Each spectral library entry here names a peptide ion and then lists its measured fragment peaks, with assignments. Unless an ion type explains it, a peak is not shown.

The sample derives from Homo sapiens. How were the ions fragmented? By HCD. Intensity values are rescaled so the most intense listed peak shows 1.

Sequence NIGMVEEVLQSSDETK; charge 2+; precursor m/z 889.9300
129.103 : 0.78 <y1-18>
130.087 : 0.12 <y1-17>
147.113 : 0.21 <y1>
200.140 : 1.00 <a2>
228.135 : 0.74 <b2>
285.156 : 0.86 <b3>
358.161 : 0.14 <int. VEE>
416.198 : 0.27 <b4>
579.260 : 0.17 <y5>
627.281 : 0.11 <b6-17>
666.294 : 0.52 <y6>
777.331 : 0.23 <y7-17>
794.355 : 0.30 <y7>
907.440 : 0.59 <y8>
1006.500 : 0.35 <y9>
1135.545 : 0.40 <y10>
1264.598 : 0.78 <y11>
1363.661 : 0.54 <y12>
1494.704 : 0.13 <y13>
1495.695 : 0.14 <y13 isotope>
1551.719 : 0.67 <y14>
Assignment confidence: confident

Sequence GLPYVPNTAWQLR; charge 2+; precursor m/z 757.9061
136.076 : 0.05 <imm Y>
143.118 : 0.05 <a2>
175.119 : 0.06 <y1>
268.165 : 0.06 <b3>
288.204 : 0.02 <y2>
360.192 : 0.18 <int. PYV>
403.236 : 0.03 <a4>
431.229 : 0.04 <b4>
493.266 : 0.05 <y8(2+)>
502.303 : 0.10 <a5>
530.297 : 0.05 <b5>
542.802 : 0.03 <y9(2+)>
888.473 : 0.02 <y7>
968.496 : 0.04 <y8-17>
985.521 : 1.00 <y8>
1084.591 : 0.11 <y9>
1247.658 : 0.05 <y10>
1344.707 : 0.03 <y11>
Assignment confidence: confident

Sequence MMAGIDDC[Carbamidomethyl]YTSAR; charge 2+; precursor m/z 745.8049
101.071 : 0.08 <int. AG-28>
104.053 : 0.43 <imm M>
129.066 : 0.05 <int. AG>
131.081 : 0.08 <int. SA-28>
136.076 : 0.23 <imm Y>
143.118 : 0.20 <int. GI-28>
158.093 : 0.05 <y1-17>
159.076 : 0.08 <int. SA>
171.113 : 0.07 <int. GI>
175.089 : 0.06 <int. MA-28>
175.119 : 0.32 <y1>
203.083 : 0.08 <int. MA>
235.093 : 0.74 <a2>
242.150 : 0.10 <int. AGI>
246.156 : 0.06 <y2>
260.106 : 0.16 <int. MAG>
263.088 : 0.48 <b2>
333.188 : 0.10 <y3>
334.126 : 0.15 <b3>
357.177 : 0.05 <int. AGID>
391.146 : 0.12 <b4>
434.236 : 0.12 <y4>
597.300 : 0.16 <y5>
757.327 : 0.50 <y6>
872.355 : 0.45 <y7>
969.378 : 0.05 <y8-18>
987.382 : 1.00 <y8>
1100.468 : 0.19 <y9>
1157.487 : 0.66 <y10>
1210.521 : 0.04 <y11-18>
1228.526 : 0.77 <y11>
1359.563 : 0.12 <y12>
Assignment confidence: confident

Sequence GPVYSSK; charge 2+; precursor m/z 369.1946
127.087 : 1.00 <a2>
129.103 : 0.30 <y1-18>
130.087 : 0.14 <y1-17>
136.076 : 0.15 <imm Y>
147.113 : 0.22 <y1>
155.082 : 0.85 <b2>
157.061 : 0.01 <int. SS-18>
169.134 : 0.23 <int. PV-28>
175.072 : 0.02 <int. SS>
197.129 : 0.08 <int. PV>
216.135 : 0.18 <y2-18>
217.119 : 0.02 <y2-17>
223.108 : 0.03 <int. YS-28>
226.155 : 0.10 <a3>
233.092 : 0.04 <int. YS-18>
234.145 : 0.48 <y2>
235.145 : 0.18 <int. VY-28>
251.103 : 0.05 <int. YS>
254.150 : 0.09 <b3>
263.139 : 0.13 <int. VY>
303.167 : 0.09 <y3-18>
320.125 : 0.07 <int. YSS-18>
321.178 : 0.70 <y3>
332.161 : 0.05 <int. VYS-18>
338.135 : 0.01 <int. YSS>
340.685 : 0.18 <y6(2+)>
350.172 : 0.04 <int. VYS>
360.193 : 0.02 <precursor-18(2+)>
360.683 : 0.02 <precursor-17(2+)>
437.203 : 0.01 <int. VYSS>
466.231 : 0.18 <y4-18>
484.241 : 0.91 <y4>
565.299 : 0.08 <y5-18>
583.310 : 0.79 <y5>
680.361 : 0.02 <y6>
Assignment confidence: confident

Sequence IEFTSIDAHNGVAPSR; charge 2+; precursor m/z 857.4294
110.072 : 0.19 <imm H>
120.081 : 0.07 <imm F>
175.118 : 0.09 <y1>
215.139 : 0.60 <a2>
221.129 : 0.06 <int. FT-28>
231.114 : 0.04 <int. FT-18>
243.134 : 0.51 <b2>
249.125 : 0.08 <int. FT>
359.204 : 0.43 <y3>
390.200 : 0.07 <b3>
430.241 : 0.53 <y4>
454.738 : 0.07 <y9(2+)>
560.266 : 0.07 <b5-18>
568.795 : 0.07 <y11(2+)>
586.331 : 0.28 <y6>
612.310 : 0.07 <y12(2+)>
662.834 : 0.12 <y13(2+)>
700.373 : 0.41 <y7>
736.369 : 0.51 <y14(2+)>
800.882 : 0.13 <y15(2+)>
837.431 : 0.59 <y8>
848.420 : 0.21 <precursor-18(2+)>
908.471 : 0.62 <y9>
1023.492 : 1.00 <y10>
1136.582 : 0.13 <y11>
1223.614 : 0.60 <y12>
1324.661 : 0.25 <y13>
1355.669 : 0.10 <b13>
Assignment confidence: confident

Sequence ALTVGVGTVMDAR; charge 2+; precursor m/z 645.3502
129.102 : 0.15 <int. VG-28>
157.097 : 0.03 <int. VG>
157.134 : 0.18 <a2>
158.092 : 0.06 <y1-17>
173.129 : 0.25 <int. TV-28>
175.119 : 0.25 <y1>
183.113 : 0.03 <int. TV-18>
185.129 : 0.28 <b2>
187.144 : 0.03 <int. LT-28>
201.124 : 0.17 <int. TV>
215.139 : 0.09 <int. LT>
240.134 : 0.04 <int. TVG-18>
246.156 : 0.39 <y2>
258.144 : 0.13 <int. TVG>
268.166 : 0.37 <b3-18>
286.176 : 0.23 <b3>
367.233 : 0.13 <b4-18>
424.255 : 0.09 <b5-18>
442.266 : 0.03 <b5>
492.222 : 0.08 <y4>
523.322 : 0.06 <b6-18>
591.293 : 0.06 <y5>
692.347 : 0.12 <y6>
731.349 : 0.06 <y7-18>
749.361 : 0.82 <y7>
848.431 : 0.21 <y8>
905.452 : 1.00 <y9>
1004.525 : 0.20 <y10>
1105.558 : 0.12 <y11>
Assignment confidence: confident